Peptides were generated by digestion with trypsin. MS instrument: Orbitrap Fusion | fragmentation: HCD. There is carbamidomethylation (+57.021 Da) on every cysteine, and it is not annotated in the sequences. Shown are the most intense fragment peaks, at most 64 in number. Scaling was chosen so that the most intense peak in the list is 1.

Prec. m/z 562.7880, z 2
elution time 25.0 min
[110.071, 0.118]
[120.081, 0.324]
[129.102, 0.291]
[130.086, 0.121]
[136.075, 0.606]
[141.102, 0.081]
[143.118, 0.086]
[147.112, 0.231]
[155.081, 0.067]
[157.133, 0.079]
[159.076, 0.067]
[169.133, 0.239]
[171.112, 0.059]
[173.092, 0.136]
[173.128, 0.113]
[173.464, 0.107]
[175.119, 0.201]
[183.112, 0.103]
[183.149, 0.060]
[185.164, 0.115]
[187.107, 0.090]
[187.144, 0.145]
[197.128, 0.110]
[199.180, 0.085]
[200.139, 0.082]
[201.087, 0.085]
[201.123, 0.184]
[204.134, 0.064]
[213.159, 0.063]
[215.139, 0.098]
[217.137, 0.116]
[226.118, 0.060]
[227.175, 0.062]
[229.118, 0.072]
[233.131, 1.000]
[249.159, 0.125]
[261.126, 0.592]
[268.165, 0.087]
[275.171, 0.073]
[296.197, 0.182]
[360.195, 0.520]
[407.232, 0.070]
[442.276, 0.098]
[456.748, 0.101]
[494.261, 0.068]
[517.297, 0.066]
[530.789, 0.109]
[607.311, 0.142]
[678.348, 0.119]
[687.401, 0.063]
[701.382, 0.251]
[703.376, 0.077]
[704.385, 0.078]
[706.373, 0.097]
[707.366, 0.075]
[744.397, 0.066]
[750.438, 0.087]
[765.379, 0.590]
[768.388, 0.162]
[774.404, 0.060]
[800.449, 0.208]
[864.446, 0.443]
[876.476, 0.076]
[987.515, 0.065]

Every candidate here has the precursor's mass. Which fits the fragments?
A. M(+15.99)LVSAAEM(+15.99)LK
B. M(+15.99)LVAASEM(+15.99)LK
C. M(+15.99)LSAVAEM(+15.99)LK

A (M(+15.99)LVSAAEM(+15.99)LK). Per candidate, the matched b and y ions number 8 for A, 6 for B and 6 for C.

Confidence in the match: firm
Peak assignments: 129.102 (y1-H2O), 130.086 (y1-NH3), 147.112 (y1), 197.128 (b2-CH4SO), 233.131 (a2), 261.126 (b2), 296.197 (b3-CH4SO), 360.195 (b3), 407.232 (y3), 530.789 (prec-CH4SO(2+)), 607.311 (y5), 678.348 (y6), 701.382 (y7-CH4SO), 765.379 (y7), 800.449 (y8-CH4SO), 864.446 (y8)